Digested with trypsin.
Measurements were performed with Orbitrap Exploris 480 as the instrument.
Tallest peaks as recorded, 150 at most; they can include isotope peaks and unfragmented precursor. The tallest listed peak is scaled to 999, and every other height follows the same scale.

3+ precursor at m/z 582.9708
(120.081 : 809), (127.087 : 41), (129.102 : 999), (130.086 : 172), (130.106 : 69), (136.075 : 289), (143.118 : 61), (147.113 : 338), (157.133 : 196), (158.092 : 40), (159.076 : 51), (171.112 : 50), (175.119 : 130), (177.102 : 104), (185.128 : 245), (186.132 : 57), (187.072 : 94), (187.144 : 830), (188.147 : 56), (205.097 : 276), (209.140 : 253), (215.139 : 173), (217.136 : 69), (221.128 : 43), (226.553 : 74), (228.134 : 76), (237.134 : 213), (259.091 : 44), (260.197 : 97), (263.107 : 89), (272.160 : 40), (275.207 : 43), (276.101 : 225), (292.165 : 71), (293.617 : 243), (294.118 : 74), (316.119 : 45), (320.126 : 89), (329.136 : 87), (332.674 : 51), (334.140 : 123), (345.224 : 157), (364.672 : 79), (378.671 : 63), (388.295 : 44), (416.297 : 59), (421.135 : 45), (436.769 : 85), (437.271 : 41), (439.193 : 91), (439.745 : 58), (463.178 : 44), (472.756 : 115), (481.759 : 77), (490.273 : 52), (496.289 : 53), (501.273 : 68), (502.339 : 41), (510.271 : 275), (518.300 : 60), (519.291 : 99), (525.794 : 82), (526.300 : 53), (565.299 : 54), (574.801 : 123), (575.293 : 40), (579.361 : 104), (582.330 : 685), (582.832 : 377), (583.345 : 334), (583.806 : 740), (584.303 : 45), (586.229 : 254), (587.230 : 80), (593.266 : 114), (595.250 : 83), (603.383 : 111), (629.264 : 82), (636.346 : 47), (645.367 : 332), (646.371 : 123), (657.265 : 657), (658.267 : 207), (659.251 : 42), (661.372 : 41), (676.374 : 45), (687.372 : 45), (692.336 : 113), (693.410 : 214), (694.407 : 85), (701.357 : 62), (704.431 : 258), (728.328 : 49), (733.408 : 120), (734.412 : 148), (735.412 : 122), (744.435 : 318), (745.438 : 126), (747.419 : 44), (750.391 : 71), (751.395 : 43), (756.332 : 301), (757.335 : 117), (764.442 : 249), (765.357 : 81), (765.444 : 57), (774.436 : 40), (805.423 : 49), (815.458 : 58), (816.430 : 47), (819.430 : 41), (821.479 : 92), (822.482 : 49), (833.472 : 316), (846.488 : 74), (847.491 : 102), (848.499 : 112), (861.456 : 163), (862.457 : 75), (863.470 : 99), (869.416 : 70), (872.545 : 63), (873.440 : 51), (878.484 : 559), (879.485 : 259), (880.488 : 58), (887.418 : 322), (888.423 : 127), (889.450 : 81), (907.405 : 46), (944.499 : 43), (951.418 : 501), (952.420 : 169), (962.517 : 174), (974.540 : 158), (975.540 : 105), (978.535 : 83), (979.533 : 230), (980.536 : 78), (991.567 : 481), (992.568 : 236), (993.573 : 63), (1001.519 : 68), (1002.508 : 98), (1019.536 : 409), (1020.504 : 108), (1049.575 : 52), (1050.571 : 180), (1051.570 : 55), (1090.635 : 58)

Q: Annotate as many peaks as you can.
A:
- y1-H2O, 129.102
- b6, 657.265
- y7, 878.484
- y8, 991.567
- y1, 147.113
- b7, 756.332
- Y immonium, 136.075
- y7 M+1, 879.485
- b5, 586.229
- a2, 209.140
- y6, 764.442
- b5++, 293.617
- y8 M+1, 992.568
- y5, 693.410
- b2, 237.134
- b6 M+1, 658.267
- y1-NH3, 130.086
- y7-NH3, 861.456
- y8-NH3, 974.540
- b7 M+1, 757.335
- b6-CH4SO, 593.266
- b7-CH4SO, 692.336
- y8-NH3 M+1, 975.540
- y4, 579.361
- b4, 439.193
- b6++, 329.136
- y5 M+1, 694.407
- b5 M+1, 587.230
- y7-NH3 M+1, 862.457
- b5++ M+1, 294.118
- b8, 869.416
- y1-H2O M+1, 130.106
- y8 M+2, 993.573
- b7++, 378.671
- y3, 416.297
- y7 M+2, 880.488
- y9, 1090.635
- y7++, 439.745
- y6 M+1, 765.444
- y8++, 496.289
- y14++, 805.423
- internal SDM[Oxidation]A, 421.135
- y5-NH3, 676.374
- y6-NH3, 747.419

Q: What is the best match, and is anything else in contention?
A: HVSDM[Oxidation]AVLNANYLRK
Confidence: 99%
Also possible: none found

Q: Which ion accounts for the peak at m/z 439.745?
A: The peak at m/z 439.745 is assigned to y7++, which represents the last 7 residues (NANYLRK), charge 2+.

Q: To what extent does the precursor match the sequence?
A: The theoretical m/z is 582.9700, which gives an error of +1.3 ppm.